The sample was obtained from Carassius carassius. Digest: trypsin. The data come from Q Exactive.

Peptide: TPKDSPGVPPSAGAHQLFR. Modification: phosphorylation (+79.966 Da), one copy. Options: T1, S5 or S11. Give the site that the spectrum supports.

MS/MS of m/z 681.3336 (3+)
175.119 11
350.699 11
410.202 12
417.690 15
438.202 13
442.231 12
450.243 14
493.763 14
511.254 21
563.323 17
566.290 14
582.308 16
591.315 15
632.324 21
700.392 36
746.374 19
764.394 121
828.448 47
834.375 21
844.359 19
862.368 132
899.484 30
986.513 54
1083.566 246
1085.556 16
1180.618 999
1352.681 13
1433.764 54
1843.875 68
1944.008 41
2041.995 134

The residue carrying it is S5: TPKDS[Phospho]PGVPPSAGAHQLFR. The evidence from b4 at 442.231 and y17 at 1843.875 fits S5 and not T1. There is a fit between b8 at 862.368, y10 at 1083.566 and y11 at 1180.618 and S5, and none between b8 at 862.368, y10 at 1083.566 and y11 at 1180.618 and S11.

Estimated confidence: 0.95
Fragment assignments: 175.119 -> y1, 350.699 -> y5++, 410.202 -> int(PPSAG), 442.231 -> b4, 450.243 -> y8++, 493.763 -> y9++, 511.254 -> b5-H3PO4, 563.323 -> y4, 582.308 -> y11-NH3++, 700.392 -> y5, 764.394 -> b8-H3PO4, 828.448 -> y7, 834.375 -> a8, 844.359 -> b8-H2O, 862.368 -> b8, 899.484 -> y8, 986.513 -> y9, 1083.566 -> y10, 1180.618 -> y11, 1433.764 -> y14, 1843.875 -> y17, 2041.995 -> precursor